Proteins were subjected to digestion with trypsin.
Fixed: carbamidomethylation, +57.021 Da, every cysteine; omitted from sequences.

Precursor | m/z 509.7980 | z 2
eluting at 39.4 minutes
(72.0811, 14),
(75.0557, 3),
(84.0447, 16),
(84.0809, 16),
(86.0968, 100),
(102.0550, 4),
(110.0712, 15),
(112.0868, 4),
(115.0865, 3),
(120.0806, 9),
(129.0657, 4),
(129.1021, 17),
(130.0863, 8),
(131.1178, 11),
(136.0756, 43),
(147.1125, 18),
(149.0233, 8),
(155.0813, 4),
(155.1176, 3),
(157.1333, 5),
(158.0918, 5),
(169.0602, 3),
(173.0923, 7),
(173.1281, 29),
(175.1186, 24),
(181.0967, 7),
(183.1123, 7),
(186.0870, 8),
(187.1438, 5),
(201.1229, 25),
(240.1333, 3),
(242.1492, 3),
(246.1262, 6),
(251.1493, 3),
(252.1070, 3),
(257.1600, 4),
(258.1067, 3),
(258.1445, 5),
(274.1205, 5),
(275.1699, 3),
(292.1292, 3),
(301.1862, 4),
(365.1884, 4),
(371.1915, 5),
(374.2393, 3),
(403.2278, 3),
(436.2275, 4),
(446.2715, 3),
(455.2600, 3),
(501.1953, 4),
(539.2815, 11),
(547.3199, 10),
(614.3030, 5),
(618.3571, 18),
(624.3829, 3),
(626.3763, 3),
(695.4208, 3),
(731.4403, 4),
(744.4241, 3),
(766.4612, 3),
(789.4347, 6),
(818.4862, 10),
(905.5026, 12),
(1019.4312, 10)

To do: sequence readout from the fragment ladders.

From precursor m/z 509.7980 and charge 2+, the neutral mass comes to 1017.581 Da.

y series, reading in from the C-terminus, initial value water plus a proton (19.018):
y1 175.1186: +156.1008 = R
y 446.2715: +271.1529 = a gap, not read here
y 547.3199: +101.0484 = T
y 618.3571: +71.0372 = A
y 731.4403: +113.0832 = L/I
y 905.5026: +174.0623 = possibly S + S
Last y -> MH+ (whole peptide): 113.09 = L/I

That gives L(174.0623 Da)LAT(271.1529 Da)R; these steps do not settle the rest. Any L could be I.

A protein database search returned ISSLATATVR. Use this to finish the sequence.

174.0623 Da is SS, whose residues add up to 174.064.
271.1529 Da is ATV, whose residues add up to 271.153.
Its calculated mass is 1017.582 Da, and the precursor gives 1017.581.

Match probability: 0.99
What each peak is: 72.0811 immonium V, 86.0968 immonium L/I, 112.0868 immonium R-NH3, 155.0813 AT-H2O internal, 158.0918 y1-NH3, 173.0923 AT internal, 173.1281 a2, 175.1186 y1, 183.1123 b2-H2O, 201.1229 b2, 257.1600 y2-NH3, 446.2715 y4, 547.3199 y5, 618.3571 y6, 731.4403 y7, 905.5026 y9